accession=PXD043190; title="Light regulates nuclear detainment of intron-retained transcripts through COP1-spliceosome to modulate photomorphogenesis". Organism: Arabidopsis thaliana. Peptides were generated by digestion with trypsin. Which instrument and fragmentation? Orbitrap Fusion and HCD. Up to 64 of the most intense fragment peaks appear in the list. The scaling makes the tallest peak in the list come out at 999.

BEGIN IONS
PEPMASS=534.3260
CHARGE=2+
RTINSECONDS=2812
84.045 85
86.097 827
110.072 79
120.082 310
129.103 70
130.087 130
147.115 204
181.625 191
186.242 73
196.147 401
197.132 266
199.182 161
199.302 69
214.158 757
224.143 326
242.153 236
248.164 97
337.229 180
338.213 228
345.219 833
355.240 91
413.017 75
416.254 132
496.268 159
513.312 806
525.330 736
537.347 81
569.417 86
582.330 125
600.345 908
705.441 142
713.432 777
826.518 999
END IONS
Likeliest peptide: QIILSPAPTK, probability 0.99
Modifications: none | Molecular formula: C49H86N12O14 | Monoisotopic mass: 1066.6386 Da | Error: -1.1 ppm | Intensity explained: 82% | Cleavages seen: 8 of 9 | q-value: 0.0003 | Protein match: Transducin/WD40 repeat-like superfamily protein (At4g11270, Q9SUT4) | Location: 584-593 | Precursor neutral mass: 1066.637 Da | Order taken from the database: Q1-I2
Assignments:
| m/z | ion |
|---|---|
| 147.12 | y1 |
| 248.16 | y2 |
| 345.22 | y3 |
| 416.25 | y4 |
| 513.31 | y5 |
| 600.35 | y6 |
| 713.43 | y7 |
| 826.52 | y8 |
| 242.15 | b2 |
| 355.24 | b3 |
| 129.10 | y1-H2O |
| 130.09 | y1-NH3 |
| 582.33 | y6-H2O |
| 224.14 | b2-H2O |
| 337.23 | b3-H2O |
| 338.21 | b3-NH3 |
| 537.35 | b5-H2O |
| 705.44 | b7-H2O |
| 214.16 | a2 |
| 525.33 | precursor-H2O++ |
| 84.05 | Q-NH3 immonium |
| 86.10 | L/I immonium |